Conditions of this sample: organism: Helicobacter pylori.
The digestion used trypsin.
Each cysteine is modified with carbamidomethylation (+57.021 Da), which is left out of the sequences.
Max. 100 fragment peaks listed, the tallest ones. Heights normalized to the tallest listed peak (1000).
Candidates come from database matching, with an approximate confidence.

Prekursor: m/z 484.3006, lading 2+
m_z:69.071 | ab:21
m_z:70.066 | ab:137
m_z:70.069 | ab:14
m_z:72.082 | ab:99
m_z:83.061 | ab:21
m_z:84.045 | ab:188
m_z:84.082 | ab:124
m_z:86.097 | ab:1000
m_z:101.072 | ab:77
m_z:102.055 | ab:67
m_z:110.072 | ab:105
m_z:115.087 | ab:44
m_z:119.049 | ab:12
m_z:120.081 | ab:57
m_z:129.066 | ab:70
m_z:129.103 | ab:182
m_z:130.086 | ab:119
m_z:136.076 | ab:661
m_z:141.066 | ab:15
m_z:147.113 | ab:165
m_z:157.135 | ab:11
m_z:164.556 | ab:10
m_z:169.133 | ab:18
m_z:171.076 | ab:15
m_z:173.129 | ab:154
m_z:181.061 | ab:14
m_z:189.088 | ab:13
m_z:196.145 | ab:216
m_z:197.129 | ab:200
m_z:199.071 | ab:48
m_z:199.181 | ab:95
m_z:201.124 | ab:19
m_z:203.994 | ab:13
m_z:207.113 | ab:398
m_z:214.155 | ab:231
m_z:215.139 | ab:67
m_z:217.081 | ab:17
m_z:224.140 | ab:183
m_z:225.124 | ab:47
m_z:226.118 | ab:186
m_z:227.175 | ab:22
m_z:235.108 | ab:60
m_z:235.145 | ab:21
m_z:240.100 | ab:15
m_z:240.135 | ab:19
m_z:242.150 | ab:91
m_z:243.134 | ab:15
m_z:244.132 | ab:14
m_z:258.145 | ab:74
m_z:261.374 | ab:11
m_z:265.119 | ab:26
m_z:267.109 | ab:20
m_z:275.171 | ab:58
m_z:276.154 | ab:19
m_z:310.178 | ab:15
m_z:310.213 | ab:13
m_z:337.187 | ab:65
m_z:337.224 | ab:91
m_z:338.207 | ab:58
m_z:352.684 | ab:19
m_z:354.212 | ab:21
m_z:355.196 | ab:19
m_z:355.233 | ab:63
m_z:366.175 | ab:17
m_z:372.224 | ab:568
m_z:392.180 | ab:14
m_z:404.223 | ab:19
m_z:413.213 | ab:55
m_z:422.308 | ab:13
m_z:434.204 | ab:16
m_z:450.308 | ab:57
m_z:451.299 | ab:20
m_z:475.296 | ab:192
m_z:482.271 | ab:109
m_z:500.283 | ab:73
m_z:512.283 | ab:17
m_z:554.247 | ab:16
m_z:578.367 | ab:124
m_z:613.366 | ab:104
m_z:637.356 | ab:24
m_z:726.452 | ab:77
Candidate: QLLIQPQK (prob. 99%)
Mods: none
Calculated mass: 966.5862 Da
Mass error: +0.4 ppm
Matched intensity: 61%
Bonds covered: 6 of 7
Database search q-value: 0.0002
Observed mass: 966.587 Da
Fragment ions: 86.10 -> imm(L/I), 372.22 -> y3, 214.16 -> a2, 475.30 -> parent-H2O²⁺, 84.05 -> imm(Q-NH3), 226.12 -> internal QP, 224.14 -> b2-H2O, 129.10 -> y1-H2O, 147.11 -> y1, 70.07 -> imm(P), 84.08 -> imm(K-NH3), 578.37 -> b5-H2O, 130.09 -> y1-NH3, 482.27 -> y4-H2O, 613.37 -> y5, 199.18 -> internal LL-CO, 337.22 -> b3-H2O, 242.15 -> b2, 726.45 -> y6, 101.07 -> a1, 258.15 -> y2-NH3, 500.28 -> y4, 355.23 -> b3, 275.17 -> y2, 338.21 -> b3-NH3, 450.31 -> b4-H2O, 225.12 -> b2-NH3, 227.18 -> internal LL, 354.21 -> y3-H2O, 355.20 -> y3-NH3